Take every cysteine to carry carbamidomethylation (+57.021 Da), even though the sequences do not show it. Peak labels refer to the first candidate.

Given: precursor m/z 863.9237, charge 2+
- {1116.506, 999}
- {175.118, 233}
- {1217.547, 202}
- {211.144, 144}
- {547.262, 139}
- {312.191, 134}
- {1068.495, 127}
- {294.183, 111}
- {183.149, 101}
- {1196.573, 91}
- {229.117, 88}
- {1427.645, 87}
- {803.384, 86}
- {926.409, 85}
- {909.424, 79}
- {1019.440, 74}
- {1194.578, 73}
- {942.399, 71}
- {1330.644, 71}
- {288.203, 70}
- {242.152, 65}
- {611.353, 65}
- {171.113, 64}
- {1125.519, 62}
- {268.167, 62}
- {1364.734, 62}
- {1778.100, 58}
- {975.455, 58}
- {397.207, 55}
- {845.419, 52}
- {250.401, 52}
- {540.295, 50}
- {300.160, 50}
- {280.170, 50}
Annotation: {"175.118": "y1+", "183.149": "int PL-CO", "211.144": "int PL", "229.117": "b2+", "294.183": "int PLT-H2O", "300.160": "b3+", "312.191": "int PLT", "397.207": "b4+", "547.262": "y4+", "803.384": "y7+", "1019.440": "y9+", "1116.506": "y10+", "1217.547": "y11+", "1330.644": "y12+"}
Rank 1: LDAPLTPSEAGQPGW(diox)R (prob. 85%); or anything else (prob. 15%)
Theoretical neutral mass: 1725.8322 Da | Mass error: +0.4 ppm | Share of listed intensity explained: 64% | Bond coverage: 9 of 15 | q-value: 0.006 | Observed mass: 1725.833 Da

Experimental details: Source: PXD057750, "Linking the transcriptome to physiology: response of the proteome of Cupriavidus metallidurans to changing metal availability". The sample comes from Cupriavidus metallidurans CH34. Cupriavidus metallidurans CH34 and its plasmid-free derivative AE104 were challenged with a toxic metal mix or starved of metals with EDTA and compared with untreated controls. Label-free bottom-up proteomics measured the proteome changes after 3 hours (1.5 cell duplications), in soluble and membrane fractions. Enzymatic digestion was performed using trypsin. Run on Orbitrap Exploris 480, fragmented with HCD.